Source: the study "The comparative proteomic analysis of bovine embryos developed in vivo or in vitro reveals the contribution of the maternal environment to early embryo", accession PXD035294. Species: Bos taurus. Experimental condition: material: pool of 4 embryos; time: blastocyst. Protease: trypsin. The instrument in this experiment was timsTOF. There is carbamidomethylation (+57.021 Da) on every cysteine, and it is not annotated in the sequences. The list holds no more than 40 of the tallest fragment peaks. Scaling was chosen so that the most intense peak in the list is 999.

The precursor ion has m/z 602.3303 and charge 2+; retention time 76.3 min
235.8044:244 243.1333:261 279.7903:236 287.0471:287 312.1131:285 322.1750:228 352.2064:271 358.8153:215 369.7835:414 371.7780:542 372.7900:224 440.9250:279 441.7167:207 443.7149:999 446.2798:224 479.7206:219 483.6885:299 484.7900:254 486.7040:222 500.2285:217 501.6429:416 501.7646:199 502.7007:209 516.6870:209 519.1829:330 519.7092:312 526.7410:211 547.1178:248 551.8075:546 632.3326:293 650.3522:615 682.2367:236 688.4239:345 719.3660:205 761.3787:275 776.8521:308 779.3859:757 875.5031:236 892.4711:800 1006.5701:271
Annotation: 551.81 -> y10++, 632.33 -> y6-H2O, 650.35 -> y6, 761.38 -> y7-H2O, 779.39 -> y7, 892.47 -> y8
Peptide matches:
1. TPLLEDLAGFK (high, 90%)
Calculated mass: 1202.6547 Da
Precursor error: -7.2 ppm
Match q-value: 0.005
From protein: Marker of proliferation Ki-67 (MKI67, E1BPD7)
Protein positions: 1478-1488
Organism: Bos taurus
Measured neutral mass: 1202.646 Da
Order taken from the database: P2-L3, D6-K11